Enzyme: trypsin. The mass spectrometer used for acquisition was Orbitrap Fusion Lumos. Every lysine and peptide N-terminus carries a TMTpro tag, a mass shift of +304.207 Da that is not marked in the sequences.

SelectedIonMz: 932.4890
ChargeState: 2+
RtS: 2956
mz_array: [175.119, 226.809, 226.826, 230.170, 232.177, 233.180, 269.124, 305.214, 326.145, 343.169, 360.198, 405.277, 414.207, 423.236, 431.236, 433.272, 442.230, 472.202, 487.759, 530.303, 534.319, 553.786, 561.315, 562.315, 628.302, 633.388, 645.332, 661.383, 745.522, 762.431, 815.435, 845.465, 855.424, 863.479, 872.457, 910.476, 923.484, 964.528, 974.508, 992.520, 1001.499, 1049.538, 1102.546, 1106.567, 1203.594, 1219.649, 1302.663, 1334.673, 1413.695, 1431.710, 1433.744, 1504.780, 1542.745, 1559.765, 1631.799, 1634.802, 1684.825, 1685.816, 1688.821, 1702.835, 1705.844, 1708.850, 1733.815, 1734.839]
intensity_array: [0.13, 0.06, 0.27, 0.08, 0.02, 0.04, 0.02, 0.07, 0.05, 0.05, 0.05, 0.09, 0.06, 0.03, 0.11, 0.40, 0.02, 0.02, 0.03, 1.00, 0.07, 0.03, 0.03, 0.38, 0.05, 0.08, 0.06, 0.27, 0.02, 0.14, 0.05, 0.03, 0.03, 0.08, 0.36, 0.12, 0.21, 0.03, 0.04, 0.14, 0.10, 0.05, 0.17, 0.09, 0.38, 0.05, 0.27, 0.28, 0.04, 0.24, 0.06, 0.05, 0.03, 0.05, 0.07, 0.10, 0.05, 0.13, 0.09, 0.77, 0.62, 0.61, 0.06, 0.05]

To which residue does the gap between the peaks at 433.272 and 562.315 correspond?
Measured gap 129.043 versus residue mass 129.043: a match to glutamate (E).

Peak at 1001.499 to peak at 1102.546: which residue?
Measured gap 101.047 versus residue mass 101.048: a match to threonine (T).

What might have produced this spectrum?
QEVTTEGGLDVAGQR, almost certain

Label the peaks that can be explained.
175.12	y1
305.21	cleaved tag
343.17	y3-NH3
360.20	y3
405.28	a1
414.21	y4-NH3
431.24	y4
433.27	b1
530.30	y5
534.32	a2
562.32	b2
628.30	y6-NH3
633.39	a3
645.33	y6
661.38	b3
762.43	b4
815.44	y8
845.47	b5-H2O
855.42	y9-NH3
863.48	b5
872.46	y9
923.48	precursor-H2O^2+
964.53	a6
974.51	b6-H2O
992.52	b6
1001.50	y10
1049.54	b7
1102.55	y11
1106.57	b8
1203.59	y12
1219.65	b9
1302.66	y13
1334.67	b10
1413.70	y14-H2O
1431.71	y14
1433.74	b11
1504.78	b12

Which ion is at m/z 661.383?
The ion b3 accounts for m/z 661.383: the first 3 residues (QEV), charge 1+.

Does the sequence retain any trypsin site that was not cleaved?
No missed cleavages.

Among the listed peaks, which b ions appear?
b1, b2, b3, b4, b5, b6, b7, b8, b9, b10, b11 and b12.